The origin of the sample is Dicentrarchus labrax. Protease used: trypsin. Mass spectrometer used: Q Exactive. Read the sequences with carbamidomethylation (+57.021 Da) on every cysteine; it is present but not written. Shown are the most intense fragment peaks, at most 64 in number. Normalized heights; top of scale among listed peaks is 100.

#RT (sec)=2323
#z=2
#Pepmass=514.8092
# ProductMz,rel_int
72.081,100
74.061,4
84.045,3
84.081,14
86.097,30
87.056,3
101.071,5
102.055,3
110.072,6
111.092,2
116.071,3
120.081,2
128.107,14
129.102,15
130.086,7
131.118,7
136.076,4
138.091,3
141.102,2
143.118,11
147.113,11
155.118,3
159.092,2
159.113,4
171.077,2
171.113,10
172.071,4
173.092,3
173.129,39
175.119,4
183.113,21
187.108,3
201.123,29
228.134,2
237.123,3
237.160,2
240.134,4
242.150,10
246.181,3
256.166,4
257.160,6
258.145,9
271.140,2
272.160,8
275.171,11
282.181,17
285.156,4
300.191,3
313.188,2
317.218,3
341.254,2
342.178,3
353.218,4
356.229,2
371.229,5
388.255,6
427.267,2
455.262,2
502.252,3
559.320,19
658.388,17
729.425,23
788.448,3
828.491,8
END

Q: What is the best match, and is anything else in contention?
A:
* VTVAVGNIQK	very strong

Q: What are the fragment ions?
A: 72.08 imm. V | 74.06 imm. T | 84.05 imm. Q-NH3 | 84.08 imm. K-NH3 | 86.10 imm. L/I | 87.06 imm. N | 101.07 imm. Q | 129.10 y1-H2O | 130.09 y1-NH3 | 143.12 VA-CO internal | 147.11 y1 | 171.11 VA internal | 172.07 GN internal | 173.13 a2 | 183.11 b2-H2O | 201.12 b2 | 228.13 NI internal | 242.15 IQ internal | 257.16 y2-H2O | 258.15 y2-NH3 | 271.14 VGN internal | 272.16 TVA internal | 275.17 y2 | 282.18 b3-H2O | 285.16 GNI internal | 300.19 b3 | 342.18 AVGN internal | 353.22 b4-H2O | 371.23 b4 | 388.26 y3 | 559.32 y5 | 658.39 y6 | 729.43 y7 | 828.49 y8